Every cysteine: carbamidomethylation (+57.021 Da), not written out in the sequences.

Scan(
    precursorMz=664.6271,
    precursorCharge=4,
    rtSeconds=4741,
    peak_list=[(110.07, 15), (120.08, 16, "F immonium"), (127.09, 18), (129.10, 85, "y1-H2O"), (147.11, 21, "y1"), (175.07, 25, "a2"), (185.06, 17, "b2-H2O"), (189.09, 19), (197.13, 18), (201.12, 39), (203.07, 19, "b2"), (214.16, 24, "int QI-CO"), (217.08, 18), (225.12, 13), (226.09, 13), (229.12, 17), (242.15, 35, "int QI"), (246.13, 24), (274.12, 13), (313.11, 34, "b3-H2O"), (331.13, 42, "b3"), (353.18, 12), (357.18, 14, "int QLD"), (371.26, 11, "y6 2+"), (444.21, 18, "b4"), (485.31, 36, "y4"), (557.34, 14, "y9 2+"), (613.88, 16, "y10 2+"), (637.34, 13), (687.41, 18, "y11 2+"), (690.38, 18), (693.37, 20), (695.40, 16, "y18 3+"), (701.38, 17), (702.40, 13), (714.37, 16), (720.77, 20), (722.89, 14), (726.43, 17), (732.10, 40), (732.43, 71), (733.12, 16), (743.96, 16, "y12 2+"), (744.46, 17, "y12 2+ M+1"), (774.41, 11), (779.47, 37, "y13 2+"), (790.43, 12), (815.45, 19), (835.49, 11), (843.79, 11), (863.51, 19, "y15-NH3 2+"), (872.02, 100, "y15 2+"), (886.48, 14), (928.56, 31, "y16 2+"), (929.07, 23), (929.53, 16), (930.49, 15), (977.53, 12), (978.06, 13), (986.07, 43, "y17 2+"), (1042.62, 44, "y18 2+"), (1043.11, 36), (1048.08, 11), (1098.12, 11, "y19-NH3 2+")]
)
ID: DSQIQLDIGQALFLKEDKKPLQK
Probability correct: 0.99
Elemental formula: C119H199N31O37
Monoisotopic mass: 2654.4643 Da
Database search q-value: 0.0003
Protein: Alpha-1-antiproteinase 2-like (LOC110090680, A0A6J0VH69)
Protein positions: 118-140
Organism: Pogona vitticeps
Observed mass: 2654.479 Da
Residues whose order the peaks leave open: D1-S2, G9-Q10, K15-D17, P20-Q22

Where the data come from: The study covers Anolis carolinensis and Pogona vitticeps. Experimental condition: material: back skin. Proteolysis: trypsin. Setup: Orbitrap Exploris 480, HCD.